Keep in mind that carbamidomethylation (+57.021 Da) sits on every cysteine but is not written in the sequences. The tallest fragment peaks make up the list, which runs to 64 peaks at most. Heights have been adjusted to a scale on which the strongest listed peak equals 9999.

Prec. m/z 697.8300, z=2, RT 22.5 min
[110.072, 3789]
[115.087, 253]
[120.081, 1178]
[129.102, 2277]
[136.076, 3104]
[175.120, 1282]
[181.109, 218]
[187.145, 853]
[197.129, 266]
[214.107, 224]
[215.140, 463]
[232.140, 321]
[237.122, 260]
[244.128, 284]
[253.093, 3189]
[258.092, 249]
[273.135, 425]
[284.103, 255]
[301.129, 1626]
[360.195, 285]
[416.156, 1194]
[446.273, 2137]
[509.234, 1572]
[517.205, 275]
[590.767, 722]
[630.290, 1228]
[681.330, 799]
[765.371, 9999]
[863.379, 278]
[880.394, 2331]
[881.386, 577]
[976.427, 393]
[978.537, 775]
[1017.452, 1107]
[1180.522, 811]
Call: LTYHDPCYLGR (prob. 0.99)
Theoretical neutral mass: 1393.6449 Da | Cleavages seen: 6 of 10 | Taxon: Myxococcus xanthus | Neutral mass: 1393.645 Da
Annotated peaks: {"765.371": "y6", "110.072": "immonium H", "253.093": "internal HD", "136.076": "immonium Y", "880.394": "y7", "301.129": "internal YH", "509.234": "y8^2+", "175.120": "y1", "630.290": "b5", "416.156": "internal YHD", "1017.452": "y8", "187.145": "a2", "1180.522": "y9", "590.767": "y9^2+", "215.140": "b2", "273.135": "internal YH-28", "232.140": "y2", "360.195": "b3-18", "863.379": "y7-17", "517.205": "internal TYHD", "197.129": "b2-18", "258.092": "internal PC"}

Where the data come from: organism=Myxococcus xanthus DK 1622. The study asks how PilY1 and four minor pilins contribute to type IVa pilus extension in Myxococcus xanthus. Label-free proteomics was used on whole-cell extracts of cells grown on CTT agar and on pull-downs of tagged PilY1.3 or PilW3 against tagged GFP controls, to find interaction partners within the pilus machine. Conditions of this sample: strain: DK1622 derivative. For digestion, trypsin was used. The mass spectrometer was Q Exactive.